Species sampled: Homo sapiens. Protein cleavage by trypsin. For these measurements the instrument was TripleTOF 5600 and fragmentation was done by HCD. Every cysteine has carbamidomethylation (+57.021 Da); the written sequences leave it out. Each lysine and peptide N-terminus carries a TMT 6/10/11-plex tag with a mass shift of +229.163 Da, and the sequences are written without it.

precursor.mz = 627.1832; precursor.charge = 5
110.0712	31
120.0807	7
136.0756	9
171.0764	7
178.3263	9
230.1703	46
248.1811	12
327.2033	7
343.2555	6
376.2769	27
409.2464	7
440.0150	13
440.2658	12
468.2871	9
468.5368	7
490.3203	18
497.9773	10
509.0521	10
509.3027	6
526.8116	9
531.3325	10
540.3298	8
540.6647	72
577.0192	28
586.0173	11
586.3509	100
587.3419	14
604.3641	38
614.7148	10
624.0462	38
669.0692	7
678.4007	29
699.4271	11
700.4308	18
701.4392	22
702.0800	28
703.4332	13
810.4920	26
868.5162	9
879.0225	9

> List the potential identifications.
#1 KDDFKGLQHLYALVLVNNK (99%)

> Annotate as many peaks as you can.
m/z 376.2769: y(1) +K
m/z 490.3203: y(2) +N
m/z 604.3641: y(3) +N
m/z 703.4332: y(4) +V
m/z 409.2464: b(3) 2+ +KDD
m/z 497.9773: b(7) 3+
m/z 810.4920: b(8) 2+ +Q
m/z 540.6647: b(8) 3+
m/z 879.0225: b(9) 2+ +H
m/z 586.3509: b(9) 3+
m/z 624.0462: b(10) 3+ +L
m/z 678.4007: b(11) 3+ +Y
m/z 702.0800: b(12) 3+ +A
m/z 587.3419: y(3)-NH3
m/z 327.2033: internal LVN
m/z 110.0712: H immonium
m/z 120.0807: F immonium
m/z 136.0756: Y immonium
m/z 230.1703: tag ion

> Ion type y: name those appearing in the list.
y1, y2, y3 and y4.